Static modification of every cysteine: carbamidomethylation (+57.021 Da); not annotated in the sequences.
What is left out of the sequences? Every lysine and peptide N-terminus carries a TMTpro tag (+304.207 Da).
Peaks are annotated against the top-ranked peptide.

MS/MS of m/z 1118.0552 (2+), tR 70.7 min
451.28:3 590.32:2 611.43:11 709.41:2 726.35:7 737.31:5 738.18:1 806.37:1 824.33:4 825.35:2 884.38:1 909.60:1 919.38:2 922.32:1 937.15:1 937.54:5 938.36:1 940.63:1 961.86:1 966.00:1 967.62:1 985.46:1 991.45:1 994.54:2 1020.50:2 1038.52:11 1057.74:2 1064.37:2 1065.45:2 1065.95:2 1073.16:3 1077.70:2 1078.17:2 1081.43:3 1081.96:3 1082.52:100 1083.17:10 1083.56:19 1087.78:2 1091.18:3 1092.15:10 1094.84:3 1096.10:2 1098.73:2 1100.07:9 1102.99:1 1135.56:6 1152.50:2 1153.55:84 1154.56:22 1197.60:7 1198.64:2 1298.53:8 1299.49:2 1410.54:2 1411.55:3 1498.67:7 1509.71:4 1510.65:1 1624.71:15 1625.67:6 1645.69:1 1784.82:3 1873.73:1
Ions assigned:
451.28: y_1 +K
611.43: y_2 +C
726.35: y_3 +D
985.46: y_5 +CV
1082.52: y_6 +P
1197.60: y_7 +D
1298.53: y_8 +T
1411.55: y_9 +L
1498.67: y_10 +S
590.32: b_5
737.31: b_6 +F
824.33: b_7 +S
1038.52: b_9 +LT
1153.55: b_10 +D
1509.71: b_13 +PCV
1624.71: b_14 +D
1784.82: b_15 +C
806.37: b_7-H2O
1020.50: b_9-H2O
1135.56: b_10-H2O
738.18: b_6 isotope
1154.56: b_10 isotope
1198.64: y_7 isotope
1299.49: y_8 isotope
1510.65: b_13 isotope
1625.67: b_14 isotope
Leading candidate: GGGGGFSLTDPCVDCK, confident
PTMs: only the fixed ones | Molecular formula: C82[13C]14H153N21[15N]4O31S2 | Calculated monoisotopic mass: 2234.0957 Da | Error: +0.1 ppm | Bond coverage: 10 of 15 | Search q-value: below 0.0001 | From protein: Chaperone protein DnaJ (dnaJ, A0A291QCA4) | Location: 205-220 | Taxon: Streptomyces formicae | Precursor neutral mass: 2234.096 Da | Stretches of unproven order: G1-G5, C12-V13

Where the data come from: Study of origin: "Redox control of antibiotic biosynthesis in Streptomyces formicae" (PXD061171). Source species: Streptomyces formicae. Recorded for this sample: material: whole-cell biomass; medium: SFM agar; time: 5 days growth. Enzymatic digestion was performed using trypsin. Tandem mass spectra were obtained on Orbitrap Eclipse by means of CID fragmentation. Fragment m/z values are accurate only to about 0.5.